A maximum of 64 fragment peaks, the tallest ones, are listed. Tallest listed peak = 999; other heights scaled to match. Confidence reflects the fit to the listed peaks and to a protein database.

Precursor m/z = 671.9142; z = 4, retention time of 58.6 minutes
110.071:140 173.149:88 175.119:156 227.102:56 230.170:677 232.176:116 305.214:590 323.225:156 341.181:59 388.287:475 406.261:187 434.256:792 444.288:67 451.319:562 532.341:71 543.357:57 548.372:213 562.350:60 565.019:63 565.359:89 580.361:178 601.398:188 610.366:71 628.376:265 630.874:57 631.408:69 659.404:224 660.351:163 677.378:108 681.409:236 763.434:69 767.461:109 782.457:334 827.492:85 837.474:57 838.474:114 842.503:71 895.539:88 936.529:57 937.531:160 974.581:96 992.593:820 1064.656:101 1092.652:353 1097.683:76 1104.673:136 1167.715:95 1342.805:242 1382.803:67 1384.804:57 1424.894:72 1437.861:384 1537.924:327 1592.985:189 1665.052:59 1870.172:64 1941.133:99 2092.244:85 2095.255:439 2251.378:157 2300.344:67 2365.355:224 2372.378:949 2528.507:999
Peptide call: [TMTpro]-EPEK[TMTpro]PAK[TMTpro]PLTTEK[TMTpro]
Posterior probability: 0.99
Modified residues: a TMTpro tag on the N-terminus, a TMTpro tag on K4, a TMTpro tag on K7 and a TMTpro tag on K13
Formula: C97[13C]28H210N20[15N]8O34
Precursor mass error: +0.4 ppm
Matched intensity: 42%
Bonds covered: 10 of 12
Organism: Mus musculus
Stretches of unproven order: P2-E3, P5-A6
Peak identities:
992.593: y6
434.256: b1
305.214: cleaved tag
451.319: y1
1092.652: b4
782.457: y4
681.409: y3
659.404: internal PEK[TMTpro]
1592.985: y9
601.398: internal K[TMTpro]PA
406.261: a1
580.361: y2
660.351: b3
2251.378: y12
1064.656: a4
974.581: y6-H2O
565.359: b7+++ isotope
895.539: y5
827.492: internal PEK[TMTpro]PA
1424.894: y7
565.019: b7+++
562.350: y2-H2O
630.874: b6++

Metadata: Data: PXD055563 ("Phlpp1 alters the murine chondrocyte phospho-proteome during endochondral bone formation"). This sample is of Mus musculus origin. The sample: material: chondrocytes; extract: total protein (unenriched); fraction: 09. The proteins underwent trypsin digestion. Acquisition instrument: Orbitrap Fusion Lumos.